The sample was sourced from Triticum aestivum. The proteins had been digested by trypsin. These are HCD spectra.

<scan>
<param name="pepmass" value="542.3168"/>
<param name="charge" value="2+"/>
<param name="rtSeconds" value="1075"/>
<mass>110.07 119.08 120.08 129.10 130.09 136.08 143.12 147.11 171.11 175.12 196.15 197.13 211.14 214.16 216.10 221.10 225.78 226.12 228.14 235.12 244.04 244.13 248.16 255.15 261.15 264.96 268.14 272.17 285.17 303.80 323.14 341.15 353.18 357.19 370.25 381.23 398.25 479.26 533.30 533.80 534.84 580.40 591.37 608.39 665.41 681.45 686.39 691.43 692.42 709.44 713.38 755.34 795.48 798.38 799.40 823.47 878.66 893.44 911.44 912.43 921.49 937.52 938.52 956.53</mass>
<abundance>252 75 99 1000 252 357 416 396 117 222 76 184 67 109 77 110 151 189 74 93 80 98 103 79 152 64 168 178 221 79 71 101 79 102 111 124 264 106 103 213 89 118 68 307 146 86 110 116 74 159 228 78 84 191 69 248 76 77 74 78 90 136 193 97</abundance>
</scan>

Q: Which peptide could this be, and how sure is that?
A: QRIPLTNNK
Assignment confidence: 99%
Not ruled out: none in contention

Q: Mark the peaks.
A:
129.10 → y1-H2O
130.09 → y1-NH3
147.11 → y1
244.13 → y2-NH3
248.16 → b4++
261.15 → y2
268.14 → b2-NH3
285.17 → b2
357.19 → y3-H2O
370.25 → a3
381.23 → b3-NH3
398.25 → b3
533.80 → precursor-NH3++
580.40 → a5
591.37 → b5-NH3
608.39 → b5
686.39 → y6
691.43 → b6-H2O
692.42 → b6-NH3
709.44 → b6
795.48 → a7
823.47 → b7
937.52 → b8

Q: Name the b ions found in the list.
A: b2, b3, b4, b5, b6, b7 and b8.

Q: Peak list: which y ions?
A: y1, y2 and y6.

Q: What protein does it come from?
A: Uncharacterized protein (LOC123105504, W5FEV1), residues 161 to 169; the same sequence is also encoded elsewhere (other genes: 4).